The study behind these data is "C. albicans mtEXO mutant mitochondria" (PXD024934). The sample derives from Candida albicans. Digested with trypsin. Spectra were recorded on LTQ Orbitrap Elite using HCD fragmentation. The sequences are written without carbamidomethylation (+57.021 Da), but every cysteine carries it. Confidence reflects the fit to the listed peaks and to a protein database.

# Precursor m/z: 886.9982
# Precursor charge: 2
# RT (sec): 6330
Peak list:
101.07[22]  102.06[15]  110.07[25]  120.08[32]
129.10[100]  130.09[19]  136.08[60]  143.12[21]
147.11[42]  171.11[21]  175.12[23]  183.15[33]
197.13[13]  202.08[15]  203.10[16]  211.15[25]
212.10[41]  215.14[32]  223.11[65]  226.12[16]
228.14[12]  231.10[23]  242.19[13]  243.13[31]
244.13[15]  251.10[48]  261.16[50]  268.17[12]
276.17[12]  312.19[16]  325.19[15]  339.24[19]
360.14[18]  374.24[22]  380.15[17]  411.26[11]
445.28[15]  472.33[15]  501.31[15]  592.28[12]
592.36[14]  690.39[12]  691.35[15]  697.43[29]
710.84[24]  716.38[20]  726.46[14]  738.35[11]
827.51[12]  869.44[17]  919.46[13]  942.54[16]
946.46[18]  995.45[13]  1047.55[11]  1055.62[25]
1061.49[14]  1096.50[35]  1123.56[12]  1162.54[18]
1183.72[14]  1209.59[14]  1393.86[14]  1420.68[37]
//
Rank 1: SYEPIKLDTPLAALNK (confidence 0.99)
Mods: none
Monoisotopic mass: 1771.9720 Da
Matched intensity: 45%
Protein's organism: Candida albicans
Residues the ladder does not order: S1-Y2, P4-I5, P10-A12
Peak assignments: y1 = 147.11; y2 = 261.16; y3 = 374.24; y4 = 445.28; y7 = 726.46; y8 = 827.51; y9 = 942.54; y10 = 1055.62; y11 = 1183.72; y11^2+ = 592.36; y13 = 1393.86; y13^2+ = 697.43; b2 = 251.10; b3 = 380.15; b9 = 1047.55; y1-18 = 129.10; y1-17 = 130.09; y2-17 = 244.13; a2 = 223.11; int. TPL = 312.19; int. PIK = 339.24; imm E = 102.06; imm Y = 136.08